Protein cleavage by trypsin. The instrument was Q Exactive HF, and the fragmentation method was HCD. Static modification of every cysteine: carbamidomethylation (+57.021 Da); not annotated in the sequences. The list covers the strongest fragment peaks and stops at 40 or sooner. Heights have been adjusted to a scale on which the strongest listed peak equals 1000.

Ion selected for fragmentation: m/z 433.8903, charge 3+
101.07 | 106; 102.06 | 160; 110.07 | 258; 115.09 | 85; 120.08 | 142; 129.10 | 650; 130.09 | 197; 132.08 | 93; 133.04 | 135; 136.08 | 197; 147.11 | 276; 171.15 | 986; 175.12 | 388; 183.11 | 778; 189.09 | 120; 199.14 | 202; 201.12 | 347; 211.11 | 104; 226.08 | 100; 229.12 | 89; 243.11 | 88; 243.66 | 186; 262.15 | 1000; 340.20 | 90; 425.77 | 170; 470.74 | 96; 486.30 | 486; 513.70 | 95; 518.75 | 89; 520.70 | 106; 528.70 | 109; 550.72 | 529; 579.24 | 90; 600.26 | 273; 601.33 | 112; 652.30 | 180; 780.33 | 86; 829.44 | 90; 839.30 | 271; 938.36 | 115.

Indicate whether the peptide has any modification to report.
No modification to report.

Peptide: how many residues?
Residue count: 11.

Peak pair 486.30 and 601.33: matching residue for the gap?
Measured gap 115.03 versus residue mass 115.03: a match to aspartate (D).

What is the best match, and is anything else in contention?
EVNQDLDPNKK
Conf.: 0.99

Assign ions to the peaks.
129.10 [y1-H2O]; 486.30 [y4]; 201.12 [a2]; 147.11 [y1]; 130.09 [y1-NH3]; 243.66 [y4^2]; 102.06 [a1]; 601.33 [y5]; 101.07 [imm(Q)]; 211.11 [b2-H2O]; 470.74 [y8-NH3^2]; 340.20 [internal-PNK]; 829.44 [y7]; 229.12 [b2]

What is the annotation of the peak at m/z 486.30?
At m/z 486.30 the ion is y4, which denotes the last 4 residues (PNKK), charge 1+.

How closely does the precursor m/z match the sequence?
Since the calculated m/z is 433.8895, the error works out to +1.9 ppm.